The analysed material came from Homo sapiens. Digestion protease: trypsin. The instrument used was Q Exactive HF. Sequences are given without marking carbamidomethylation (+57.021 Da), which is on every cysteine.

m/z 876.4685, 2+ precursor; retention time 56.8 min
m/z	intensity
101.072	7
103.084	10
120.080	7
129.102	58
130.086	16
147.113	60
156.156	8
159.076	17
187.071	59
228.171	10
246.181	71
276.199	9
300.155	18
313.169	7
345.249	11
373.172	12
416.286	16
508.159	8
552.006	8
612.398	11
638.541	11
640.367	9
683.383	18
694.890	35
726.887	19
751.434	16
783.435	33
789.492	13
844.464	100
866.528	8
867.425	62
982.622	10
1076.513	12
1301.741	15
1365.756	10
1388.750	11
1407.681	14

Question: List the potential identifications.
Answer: GELSGDFEKLM[+15.9949]LAVVK (0.99)

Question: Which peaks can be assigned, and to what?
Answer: y1+ at 147.11 | y2+ at 246.18 | y3+ at 345.25 | y4+ at 416.29 | y7+ at 789.49 | y13++ at 726.89 | y14++ at 783.44 | b2+ at 187.07 | b3+ at 300.16 | b13+ at 1407.68 | y1-H2O+ at 129.10 | y1-NH3+ at 130.09 | y2-H2O+ at 228.17 | y9-CH4SO+ at 982.62 | y12-CH4SO+ at 1301.74 | y13-CH4SO++ at 694.89 | y14-CH4SO++ at 751.43 | a2+ at 159.08 | parent-CH4SO++ at 844.46 | int(LSGD) at 373.17 | immonium F at 120.08

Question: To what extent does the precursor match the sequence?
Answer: Computed m/z 876.4660, giving +2.8 ppm error.

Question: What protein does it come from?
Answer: Annexin A6 (ANXA6, P08133), residues 232 to 247.

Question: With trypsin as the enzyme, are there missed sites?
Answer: Number missed: 1, directly after K9.

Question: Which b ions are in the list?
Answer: b2, b3 and b13.